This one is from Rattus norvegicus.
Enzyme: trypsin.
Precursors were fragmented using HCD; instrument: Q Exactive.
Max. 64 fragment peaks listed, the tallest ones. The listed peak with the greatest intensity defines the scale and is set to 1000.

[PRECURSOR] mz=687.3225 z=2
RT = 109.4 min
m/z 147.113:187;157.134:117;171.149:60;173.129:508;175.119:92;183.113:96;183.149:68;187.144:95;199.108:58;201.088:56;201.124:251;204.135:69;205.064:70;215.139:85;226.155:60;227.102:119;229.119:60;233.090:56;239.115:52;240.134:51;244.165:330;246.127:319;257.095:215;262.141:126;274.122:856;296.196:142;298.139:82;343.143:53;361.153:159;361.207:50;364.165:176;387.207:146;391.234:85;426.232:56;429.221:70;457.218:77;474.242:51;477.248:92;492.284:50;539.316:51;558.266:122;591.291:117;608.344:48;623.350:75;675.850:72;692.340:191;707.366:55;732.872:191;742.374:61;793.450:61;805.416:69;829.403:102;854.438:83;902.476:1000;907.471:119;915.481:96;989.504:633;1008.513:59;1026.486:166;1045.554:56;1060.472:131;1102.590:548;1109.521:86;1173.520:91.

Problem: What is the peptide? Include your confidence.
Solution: TVM(ox)GDFAQFVDK
Assignment confidence: 99%

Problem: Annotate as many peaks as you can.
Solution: 147.113: y1, 173.129: a2, 183.113: b2-H2O, 201.124: b2, 262.141: y2, 361.207: y3, 707.366: y6, 854.438: y7, 1026.486: y9, 1109.521: y10-CH4SO, 1173.520: y10

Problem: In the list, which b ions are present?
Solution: b2.

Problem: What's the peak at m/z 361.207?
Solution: m/z 361.207: y3, the last 3 residues (VDK), charge 1+.

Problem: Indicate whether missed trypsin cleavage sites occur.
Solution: No.